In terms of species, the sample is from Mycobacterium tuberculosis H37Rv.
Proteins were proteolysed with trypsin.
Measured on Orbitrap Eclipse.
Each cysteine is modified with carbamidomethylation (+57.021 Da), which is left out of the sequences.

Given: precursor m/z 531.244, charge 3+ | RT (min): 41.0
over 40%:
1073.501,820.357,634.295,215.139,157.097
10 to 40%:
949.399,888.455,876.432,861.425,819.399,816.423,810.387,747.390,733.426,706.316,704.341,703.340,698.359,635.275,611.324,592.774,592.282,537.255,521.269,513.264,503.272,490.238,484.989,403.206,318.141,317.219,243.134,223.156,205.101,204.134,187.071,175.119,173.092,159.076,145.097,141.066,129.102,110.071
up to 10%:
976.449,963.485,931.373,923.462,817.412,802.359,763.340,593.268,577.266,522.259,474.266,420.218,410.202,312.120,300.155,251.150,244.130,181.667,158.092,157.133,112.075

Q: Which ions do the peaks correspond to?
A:
m/z 110.071: immonium H
m/z 158.092: y1-NH3
m/z 175.119: y1
m/z 205.101: a2
m/z 300.155: int(EVA)
m/z 474.266: y4
m/z 537.255: y9++
m/z 592.282: y10-H2O++
m/z 592.774: y10-NH3++
m/z 611.324: y5
m/z 698.359: y6
m/z 861.425: y7
m/z 976.449: y8
m/z 1073.501: y9

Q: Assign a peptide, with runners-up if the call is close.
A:
#1 TMGTQPDYSHEVAR [98%]

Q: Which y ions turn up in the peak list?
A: y1, y4, y5, y6, y7, y8 and y9.

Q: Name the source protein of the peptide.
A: ATP-dependent zinc metalloprotease FtsH (ftsH, P9WQN3), residues 539 to 552.

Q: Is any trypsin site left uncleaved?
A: None.